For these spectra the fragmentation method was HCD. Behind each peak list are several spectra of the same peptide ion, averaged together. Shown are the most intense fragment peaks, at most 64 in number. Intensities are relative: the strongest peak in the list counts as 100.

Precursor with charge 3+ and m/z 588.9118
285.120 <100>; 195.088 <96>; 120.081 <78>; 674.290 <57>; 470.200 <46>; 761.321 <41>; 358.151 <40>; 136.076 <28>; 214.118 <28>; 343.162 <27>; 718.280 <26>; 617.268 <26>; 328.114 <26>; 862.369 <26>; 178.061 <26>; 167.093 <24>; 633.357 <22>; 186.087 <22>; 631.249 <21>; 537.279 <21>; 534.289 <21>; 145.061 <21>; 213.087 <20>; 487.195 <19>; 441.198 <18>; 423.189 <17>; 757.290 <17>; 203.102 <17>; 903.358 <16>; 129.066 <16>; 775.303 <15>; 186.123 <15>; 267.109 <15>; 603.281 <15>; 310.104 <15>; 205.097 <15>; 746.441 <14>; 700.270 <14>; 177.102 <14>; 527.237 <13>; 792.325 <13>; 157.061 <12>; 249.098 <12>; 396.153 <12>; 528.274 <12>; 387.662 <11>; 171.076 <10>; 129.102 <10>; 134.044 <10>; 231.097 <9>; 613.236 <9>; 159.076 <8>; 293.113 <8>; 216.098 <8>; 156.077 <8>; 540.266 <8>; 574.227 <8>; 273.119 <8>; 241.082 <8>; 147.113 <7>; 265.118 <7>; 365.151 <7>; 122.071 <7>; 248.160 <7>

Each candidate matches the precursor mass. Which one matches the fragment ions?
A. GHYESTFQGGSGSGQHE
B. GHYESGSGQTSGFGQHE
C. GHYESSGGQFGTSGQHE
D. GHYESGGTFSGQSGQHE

B (GHYESGSGQTSGFGQHE). The matched b and y ions number 6 for A, 14 for B, 10 for C and 8 for D.

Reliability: 0.99
Ion assignments: 120.081 imm. F | 136.076 imm. Y | 145.061 int. SG | 167.093 a2 | 177.102 int. GF-CO | 186.087 int. GQ | 195.088 b2 | 205.097 int. GF | 265.118 int. YE-CO | 267.109 y2-H2O | 273.119 int. SGQ | 285.120 y2 | 293.113 int. YE | 358.151 b3 | 396.153 y3-NH3 | 470.200 y4 | 487.195 b4 | 574.227 b5 | 613.236 b6-H2O | 617.268 y5 | 631.249 b6 | 674.290 y6 | 700.270 b7-H2O | 718.280 b7 | 757.290 b8-H2O | 761.321 y7 | 775.303 b8 | 862.369 y8 | 903.358 b9